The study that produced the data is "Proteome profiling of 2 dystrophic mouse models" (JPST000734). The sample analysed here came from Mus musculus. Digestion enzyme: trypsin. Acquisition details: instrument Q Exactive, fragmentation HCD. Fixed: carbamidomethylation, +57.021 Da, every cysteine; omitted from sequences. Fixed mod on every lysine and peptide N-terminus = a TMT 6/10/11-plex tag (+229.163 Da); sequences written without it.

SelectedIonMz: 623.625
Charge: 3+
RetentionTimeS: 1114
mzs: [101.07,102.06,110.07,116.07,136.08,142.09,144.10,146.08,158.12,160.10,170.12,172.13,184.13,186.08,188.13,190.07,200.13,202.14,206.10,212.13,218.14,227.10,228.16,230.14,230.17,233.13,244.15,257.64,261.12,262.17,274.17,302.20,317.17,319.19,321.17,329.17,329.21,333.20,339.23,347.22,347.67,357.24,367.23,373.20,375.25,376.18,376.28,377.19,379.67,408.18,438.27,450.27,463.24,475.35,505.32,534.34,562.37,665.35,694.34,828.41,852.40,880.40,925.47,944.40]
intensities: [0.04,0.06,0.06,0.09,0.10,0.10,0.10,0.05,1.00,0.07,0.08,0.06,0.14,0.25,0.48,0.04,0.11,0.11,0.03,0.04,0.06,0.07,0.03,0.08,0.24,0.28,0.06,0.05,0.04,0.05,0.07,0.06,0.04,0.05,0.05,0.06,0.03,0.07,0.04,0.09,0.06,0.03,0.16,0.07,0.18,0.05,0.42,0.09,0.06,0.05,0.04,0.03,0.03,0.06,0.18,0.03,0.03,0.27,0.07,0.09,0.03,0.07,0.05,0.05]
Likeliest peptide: HM[+15.9949]EDGEPYCEK
Confidence: 0.99
Modified residues: oxidation on M2 | Chemical formula: C73[13C]8H123N17[15N]2O27S2 | Calculated monoisotopic mass: 1867.8486 Da | Share of listed intensity explained: 32% | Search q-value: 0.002 | Source protein: LIM domain-binding protein 3 (Ldb3, Q9JKS4) | Organism: Mus musculus | Observed mass: 1867.853 Da
Annotation:
- imm(E), 102.06
- imm(H), 110.07
- imm(Y), 136.08
- cleaved tag, 230.17
- y2-H2O(2+), 244.15
- b2(2+), 257.64
- a1, 339.23
- b1, 367.23
- y1, 376.28
- b4(2+), 379.67
- b5(2+), 408.18
- b2-CH4SO, 450.27
- y5(2+), 463.24
- y2, 505.32
- y3, 665.35
- b4-CH4SO, 694.34
- y4, 828.41
- b6-CH4SO, 880.40
- y5, 925.47
- b6, 944.40